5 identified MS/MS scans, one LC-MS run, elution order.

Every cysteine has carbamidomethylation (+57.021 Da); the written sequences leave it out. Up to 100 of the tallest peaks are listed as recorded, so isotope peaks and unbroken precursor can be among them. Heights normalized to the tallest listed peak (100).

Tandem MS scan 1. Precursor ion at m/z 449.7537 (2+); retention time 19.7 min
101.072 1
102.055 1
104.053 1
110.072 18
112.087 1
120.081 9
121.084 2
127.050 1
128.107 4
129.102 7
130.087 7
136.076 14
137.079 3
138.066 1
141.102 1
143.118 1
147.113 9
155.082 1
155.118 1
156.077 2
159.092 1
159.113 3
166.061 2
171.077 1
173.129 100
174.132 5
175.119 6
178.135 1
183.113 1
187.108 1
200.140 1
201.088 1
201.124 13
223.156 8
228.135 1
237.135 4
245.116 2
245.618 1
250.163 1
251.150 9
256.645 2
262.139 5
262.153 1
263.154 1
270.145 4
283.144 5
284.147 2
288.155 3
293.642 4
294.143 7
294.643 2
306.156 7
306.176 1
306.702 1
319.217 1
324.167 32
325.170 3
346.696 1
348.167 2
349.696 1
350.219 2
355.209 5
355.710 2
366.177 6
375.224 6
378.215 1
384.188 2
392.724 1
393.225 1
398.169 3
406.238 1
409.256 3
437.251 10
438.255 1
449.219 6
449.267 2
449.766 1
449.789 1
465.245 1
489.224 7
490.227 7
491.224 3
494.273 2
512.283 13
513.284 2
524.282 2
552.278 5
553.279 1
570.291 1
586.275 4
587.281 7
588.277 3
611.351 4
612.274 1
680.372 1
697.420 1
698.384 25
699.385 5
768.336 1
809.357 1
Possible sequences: {"SLSVHIDK": 0.99}
Annotated peaks: immonium H 110.072, y1-H2O 129.102, y1-NH3 130.087, y1 147.113, internal SV-CO 159.113, a2 173.129, a2 M+1 174.132, b2-H2O 183.113, internal SV 187.108, b2 201.124, internal HI-CO 223.156, internal VH 237.135, y2-NH3 245.116, internal HI 251.150, y4^2 256.645, y2 262.139, b3-H2O 270.145, b3 288.155, internal SVH-H2O 306.156, y5^2 306.176, internal SVH 324.167, internal SVH M+1 325.170, y6^2 349.696, internal VHI 350.219, internal HID 366.177, y3 375.224, y7^2 406.238, internal LSVH 437.251, internal LSVH M+1 438.255, internal VHID 465.245, y4-H2O 494.273, y4 512.283, y4 M+1 513.284, b5 524.282, y5 611.351, y6-H2O 680.372, y6 698.384, y6 M+1 699.385

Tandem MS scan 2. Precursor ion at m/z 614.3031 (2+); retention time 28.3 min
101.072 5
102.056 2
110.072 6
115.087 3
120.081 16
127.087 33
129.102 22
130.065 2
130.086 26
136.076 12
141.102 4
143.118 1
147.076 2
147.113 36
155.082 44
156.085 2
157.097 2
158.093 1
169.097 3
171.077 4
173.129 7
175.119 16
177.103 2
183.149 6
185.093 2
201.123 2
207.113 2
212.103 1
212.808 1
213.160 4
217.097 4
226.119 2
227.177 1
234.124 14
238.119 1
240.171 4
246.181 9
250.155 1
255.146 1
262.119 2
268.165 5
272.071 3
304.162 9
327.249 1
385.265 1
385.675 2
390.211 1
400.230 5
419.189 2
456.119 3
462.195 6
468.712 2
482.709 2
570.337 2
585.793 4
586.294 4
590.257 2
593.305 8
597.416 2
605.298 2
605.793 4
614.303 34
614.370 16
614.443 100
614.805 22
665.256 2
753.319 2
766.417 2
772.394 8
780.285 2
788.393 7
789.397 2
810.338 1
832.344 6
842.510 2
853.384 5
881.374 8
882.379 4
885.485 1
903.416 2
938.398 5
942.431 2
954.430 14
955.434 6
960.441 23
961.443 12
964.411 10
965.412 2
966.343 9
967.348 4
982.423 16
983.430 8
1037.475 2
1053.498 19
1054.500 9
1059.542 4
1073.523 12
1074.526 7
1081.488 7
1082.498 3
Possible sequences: {"GPLGDQYQTVK with a sodium ion in place of a proton (+21.982 Da); the site is not settled": 0.90}
Annotated peaks: immonium Q 101.072, a2 127.087, y1-H2O 129.102, y1-NH3 130.086, immonium Y 136.076, y1 147.113, b2 155.082, b2 M+1 156.085, internal TV-CO 173.129, internal TV 201.123, a3 240.171, y2 246.181, b3-H2O 250.155, b3 268.165, b5 462.195, y10^2 585.793, y10^2 M+1 586.294, b6 590.257, precursor-H2O^2 605.298, precursor-NH3^2 605.793, precursor^2 614.303, precursor^2 M+1 614.805, b7 753.319, y6 766.417, a8 853.384, b8 881.374, b8 M+1 882.379, y7 903.416, y8-H2O 942.431, a9 954.430, a9 M+1 955.434, y8 960.441, y8 M+1 961.443, b9-H2O 964.411, b9-H2O M+1 965.412, b9 982.423, b9 M+1 983.430, a10 1053.498, a10 M+1 1054.500, y9 1073.523, y9 M+1 1074.526, b10 1081.488, b10 M+1 1082.498

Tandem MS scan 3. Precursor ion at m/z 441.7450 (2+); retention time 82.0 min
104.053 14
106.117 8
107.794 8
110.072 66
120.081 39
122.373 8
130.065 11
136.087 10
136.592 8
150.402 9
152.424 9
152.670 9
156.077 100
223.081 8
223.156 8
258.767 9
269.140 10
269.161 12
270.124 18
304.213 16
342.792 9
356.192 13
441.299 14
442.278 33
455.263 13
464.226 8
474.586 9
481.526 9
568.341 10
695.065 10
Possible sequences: {"QWLVSIH": 0.99}
Annotated peaks: immonium H 110.072, y1 156.077, y2 269.161, y3 356.192, y4 455.263, y5 568.341

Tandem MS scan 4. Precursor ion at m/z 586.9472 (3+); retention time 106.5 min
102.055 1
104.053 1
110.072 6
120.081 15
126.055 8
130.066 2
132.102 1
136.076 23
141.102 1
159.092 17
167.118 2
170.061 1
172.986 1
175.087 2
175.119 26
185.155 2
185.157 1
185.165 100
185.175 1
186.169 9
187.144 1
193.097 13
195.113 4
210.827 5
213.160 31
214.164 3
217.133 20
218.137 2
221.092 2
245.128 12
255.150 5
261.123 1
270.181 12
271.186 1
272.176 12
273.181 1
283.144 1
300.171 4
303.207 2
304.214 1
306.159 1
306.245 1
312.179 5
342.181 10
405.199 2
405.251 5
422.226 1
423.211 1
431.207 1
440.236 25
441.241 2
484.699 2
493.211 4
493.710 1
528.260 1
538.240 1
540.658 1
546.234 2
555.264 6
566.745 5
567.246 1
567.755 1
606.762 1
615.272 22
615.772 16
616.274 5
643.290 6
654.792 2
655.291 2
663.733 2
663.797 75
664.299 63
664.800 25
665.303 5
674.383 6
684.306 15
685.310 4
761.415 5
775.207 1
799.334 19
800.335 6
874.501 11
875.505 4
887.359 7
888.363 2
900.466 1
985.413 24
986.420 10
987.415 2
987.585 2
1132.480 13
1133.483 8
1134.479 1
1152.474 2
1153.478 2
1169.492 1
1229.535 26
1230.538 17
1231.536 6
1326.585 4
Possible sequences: {"LVGYPPFWDEDQHR": 0.99}
Annotated peaks: immonium E 102.055, immonium H 110.072, immonium F 120.081, immonium Y 136.076, immonium W 159.092, internal PP-CO 167.118, y1 175.119, a2 185.165, a2 M+1 186.169, internal GY-CO 193.097, internal PP 195.113, b2 213.160, b2 M+1 214.164, internal PF-CO 217.133, internal PF-CO M+1 218.137, internal GY 221.092, internal PF 245.128, internal YP 261.123, b3 270.181, b3 M+1 271.186, y2 312.179, internal PPF 342.181, y3-H2O 422.226, y3-NH3 423.211, internal PFW 431.207, y3 440.236, y3 M+1 441.241, y7-NH3^2 484.699, y7^2 493.211, y7^2 M+1 493.710, internal PPFW 528.260, y4-NH3 538.240, internal PFWD 546.234, y4 555.264, y8^2 566.745, y8^2 M+1 567.246, y9-NH3^2 606.762, y9^2 615.272, y9^2 M+1 615.772, y9^2 M+2 616.274, internal PPFWD 643.290, y10-H2O^2 654.792, y10-H2O^2 M+1 655.291, y10^2 663.797, y10^2 M+1 664.299, y10^2 M+2 664.800, y10^2 M+3 665.303, y5 684.306, y5 M+1 685.310, y6 799.334, y6 M+1 800.335, y7 985.413, y7 M+1 986.420, y7 M+2 987.415, y8 1132.480, y8 M+1 1133.483, y8 M+2 1134.479, y9 1229.535, y9 M+1 1230.538, y9 M+2 1231.536, y10 1326.585

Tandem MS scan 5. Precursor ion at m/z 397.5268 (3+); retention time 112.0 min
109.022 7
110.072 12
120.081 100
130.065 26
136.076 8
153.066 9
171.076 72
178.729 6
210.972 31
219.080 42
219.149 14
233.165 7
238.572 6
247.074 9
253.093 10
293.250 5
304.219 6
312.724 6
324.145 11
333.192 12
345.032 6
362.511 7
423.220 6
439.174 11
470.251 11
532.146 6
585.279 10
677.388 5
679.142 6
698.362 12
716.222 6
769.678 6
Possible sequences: {"DMVFLDHWK": 0.99}
Annotated peaks: immonium H 110.072, immonium F 120.081, a2 219.080, b2 247.074, internal DH 253.093, internal HW 324.145, y2 333.192, y6^2 423.220, internal DHW 439.174, y3 470.251, y4 585.279, y5 698.362

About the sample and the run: organism=Homo sapiens. Label-free quantitative proteomics of microvessels isolated from human brain samples to measure drug-metabolizing enzymes, transporters and other proteins for use in physiologically based pharmacokinetic models. The samples are individual donor brains. Conditions of this sample: material: brain microvessels; extract: tryptic peptides (FASP). Proteolysis: trypsin. MS/MS on Q Exactive HF, fragmentation by HCD.